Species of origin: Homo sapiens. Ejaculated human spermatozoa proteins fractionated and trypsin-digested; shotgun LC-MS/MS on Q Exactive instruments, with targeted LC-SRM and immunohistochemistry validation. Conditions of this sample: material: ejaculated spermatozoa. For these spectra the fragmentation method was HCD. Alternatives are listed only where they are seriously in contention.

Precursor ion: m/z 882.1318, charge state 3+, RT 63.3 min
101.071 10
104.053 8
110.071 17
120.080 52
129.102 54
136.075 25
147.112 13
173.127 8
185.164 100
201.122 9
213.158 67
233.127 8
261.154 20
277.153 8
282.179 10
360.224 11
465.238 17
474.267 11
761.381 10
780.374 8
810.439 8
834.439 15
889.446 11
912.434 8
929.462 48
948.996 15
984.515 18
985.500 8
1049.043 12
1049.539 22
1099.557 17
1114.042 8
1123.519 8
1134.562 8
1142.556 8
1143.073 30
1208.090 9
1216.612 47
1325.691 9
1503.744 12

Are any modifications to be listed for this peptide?
No, none to report.

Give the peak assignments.
147.112 y1 +K; 261.154 y2 +N; 474.267 y4 +NV; 761.381 y7 +SAE; 929.462 y9 +PA; 465.238 y9^2; 1325.691 y13; 834.439 y15^2 +WR; 948.996 y17^2 +TQ; 984.515 y18^2 +A; 1049.043 y19^2 +E; 1099.557 y20^2 +T; 1216.612 y22^2 +FS; 213.158 b2 +IV; 360.224 b3 +F; 1503.744 b13; 1143.073 b21^2; 129.102 y1-H2O; 912.434 y9-NH3; 1208.090 y22-NH3^2; 1134.562 b21-NH3^2; 185.164 a2; 173.127 int(SL-CO); 201.122 int(SL); 101.071 imm Q; 120.080 imm F; 1049.539 y19^2 M+1

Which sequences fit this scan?
IVFSTEATQWRPSLVPASAENVNK
Est. probability: 0.99

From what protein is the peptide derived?
Inter-alpha-trypsin inhibitor heavy chain H4 (ITIH4, Q14624), residues 313 to 336.

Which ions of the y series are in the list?
y1, y2, y4, y7, y9, y13, y15, y17, y18, y19, y20 and y22.

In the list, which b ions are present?
b2, b3, b13 and b21.